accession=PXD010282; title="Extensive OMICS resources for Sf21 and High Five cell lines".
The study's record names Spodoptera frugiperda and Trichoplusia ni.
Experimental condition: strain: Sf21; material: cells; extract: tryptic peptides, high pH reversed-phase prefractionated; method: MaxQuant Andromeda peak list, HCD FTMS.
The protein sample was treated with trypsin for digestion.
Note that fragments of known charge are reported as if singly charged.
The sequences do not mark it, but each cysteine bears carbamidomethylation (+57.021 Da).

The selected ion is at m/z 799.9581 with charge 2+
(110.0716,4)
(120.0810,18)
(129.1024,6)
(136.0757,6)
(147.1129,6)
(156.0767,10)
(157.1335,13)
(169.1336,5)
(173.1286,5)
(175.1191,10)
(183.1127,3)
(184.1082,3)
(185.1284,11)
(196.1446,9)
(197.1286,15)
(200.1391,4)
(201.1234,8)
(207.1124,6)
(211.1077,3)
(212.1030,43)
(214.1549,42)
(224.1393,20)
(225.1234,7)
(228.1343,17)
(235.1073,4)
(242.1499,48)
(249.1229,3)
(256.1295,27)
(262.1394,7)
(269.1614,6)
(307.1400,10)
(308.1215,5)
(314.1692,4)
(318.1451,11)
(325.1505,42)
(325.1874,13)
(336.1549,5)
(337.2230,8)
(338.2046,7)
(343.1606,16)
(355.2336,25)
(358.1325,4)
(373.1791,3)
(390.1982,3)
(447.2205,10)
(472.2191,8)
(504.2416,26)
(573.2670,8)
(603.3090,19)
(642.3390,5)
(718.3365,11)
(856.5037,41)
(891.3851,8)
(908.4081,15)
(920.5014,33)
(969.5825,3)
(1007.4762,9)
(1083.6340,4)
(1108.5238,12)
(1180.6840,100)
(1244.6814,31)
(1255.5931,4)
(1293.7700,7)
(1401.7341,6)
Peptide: QLIPNIPFQM[Oxidation]LLR [fairly high]
Modified residues: oxidation on M10 | Elemental formula: C74H123N19O18S | Explained intensity: 47% | Bond coverage: 4 of 12 | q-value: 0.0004
Labelled peaks:
(110.0716,4) none
(120.0810,18) F immonium
(129.1024,6) none
(136.0757,6) none
(147.1129,6) none
(156.0767,10) none
(157.1335,13) none
(169.1336,5) none
(173.1286,5) none
(175.1191,10) y(1)
(183.1127,3) none
(184.1082,3) none
(185.1284,11) none
(196.1446,9) none
(197.1286,15) none
(200.1391,4) none
(201.1234,8) none
(207.1124,6) none
(211.1077,3) none
(212.1030,43) none
(214.1549,42) a(2)
(224.1393,20) b(2)-H2O
(225.1234,7) b(2)-NH3
(228.1343,17) none
(235.1073,4) none
(242.1499,48) b(2)
(249.1229,3) none
(256.1295,27) none
(262.1394,7) none
(269.1614,6) none
(307.1400,10) none
(308.1215,5) none
(314.1692,4) none
(318.1451,11) none
(325.1505,42) none
(325.1874,13) int(IPN)
(336.1549,5) none
(337.2230,8) b(3)-H2O
(338.2046,7) b(3)-NH3
(343.1606,16) none
(355.2336,25) b(3)
(358.1325,4) none
(373.1791,3) none
(390.1982,3) none
(447.2205,10) none
(472.2191,8) none
(504.2416,26) none
(573.2670,8) none
(603.3090,19) none
(642.3390,5) none
(718.3365,11) none
(856.5037,41) y(7)-CH4SO
(891.3851,8) none
(908.4081,15) none
(920.5014,33) y(7)
(969.5825,3) y(8)-CH4SO
(1007.4762,9) none
(1083.6340,4) y(9)-CH4SO
(1108.5238,12) none
(1180.6840,100) y(10)-CH4SO
(1244.6814,31) y(10)
(1255.5931,4) none
(1293.7700,7) y(11)-CH4SO
(1401.7341,6) none